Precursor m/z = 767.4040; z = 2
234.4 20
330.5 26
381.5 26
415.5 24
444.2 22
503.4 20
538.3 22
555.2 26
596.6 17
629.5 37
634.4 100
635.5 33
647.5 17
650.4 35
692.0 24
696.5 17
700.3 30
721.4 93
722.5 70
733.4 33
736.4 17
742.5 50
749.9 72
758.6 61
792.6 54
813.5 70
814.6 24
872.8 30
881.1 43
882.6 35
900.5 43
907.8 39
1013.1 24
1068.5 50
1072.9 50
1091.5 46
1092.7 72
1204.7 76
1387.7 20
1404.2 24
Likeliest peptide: SELIDAIASATDLSK
Estimated probability: 99%
Modifications: none; Calculated mass: 1532.7934 Da; Mass error: +0.1 ppm; Observed mass: 1532.793 Da; Residues whose order the peaks leave open: S1-L3, D5-A6, A10-L13
Matched peaks: y6 at 634.4, y7 at 721.4, y12 at 1204.7, b8 at 813.5, prec-H2O++ at 758.6, y8 at 792.6, b7 at 742.5, y11 at 1091.5, b9 at 900.5, b6 at 629.5, b9-H2O at 882.6, y6 13C at 635.5, b3 or y3-NH3 at 330.5, a4 at 415.5, b8 13C at 814.6, y4-H2O or y9-H2O++ at 444.2, y2 at 234.4, b14 at 1387.7

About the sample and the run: Organisms in this study: Bathymodiolus thermophilus and Bathymodiolus azoricus. Sample conditions: material: gill tissue. Digestion of the proteins employed trypsin. MS2 resolution: low (0.5 m/z tolerance).